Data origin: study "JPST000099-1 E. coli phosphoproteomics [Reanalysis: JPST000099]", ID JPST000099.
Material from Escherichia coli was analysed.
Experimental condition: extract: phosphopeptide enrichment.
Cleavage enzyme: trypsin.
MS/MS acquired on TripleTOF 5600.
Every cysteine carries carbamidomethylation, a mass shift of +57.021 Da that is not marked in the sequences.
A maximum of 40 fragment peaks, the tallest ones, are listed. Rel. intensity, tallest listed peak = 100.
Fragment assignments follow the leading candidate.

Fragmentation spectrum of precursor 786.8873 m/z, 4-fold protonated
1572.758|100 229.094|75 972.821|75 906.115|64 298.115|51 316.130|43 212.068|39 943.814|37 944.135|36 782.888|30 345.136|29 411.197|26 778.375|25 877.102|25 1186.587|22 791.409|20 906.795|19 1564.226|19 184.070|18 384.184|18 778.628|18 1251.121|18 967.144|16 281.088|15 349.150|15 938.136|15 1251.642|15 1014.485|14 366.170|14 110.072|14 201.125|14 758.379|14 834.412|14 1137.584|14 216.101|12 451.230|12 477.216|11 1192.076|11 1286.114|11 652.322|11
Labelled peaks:
| m/z | ion |
|---|---|
| 758.379 | y18 3+ |
| 1186.587 | y19 2+ |
| 791.409 | y19 3+ |
| 1251.121 | y20 2+ |
| 834.412 | y20 3+ |
| 877.102 | y21 3+ |
| 906.115 | y22 3+ |
| 943.814 | y23 3+ |
| 972.821 | y24 3+ |
| 229.094 | b2 |
| 316.130 | b3 |
| 212.068 | b2-NH3 |
| 298.115 | b3-H2O |
| 411.197 | b4-H2O |
| 1572.758 | precursor 2+ |
| 201.125 | int SL |
| 216.101 | int SQ |
| 110.072 | immonium H |
Leading candidate: NNSLSQEVQNAQHQREELERENNHLK (confidence 0.90)
Modified residues: none | Formula: C127H206N46O48 | Error: +3.4 ppm | Source protein: Cell division protein ZapB (zapB, P0AF38) | Residues the ladder does not order: Q9-K26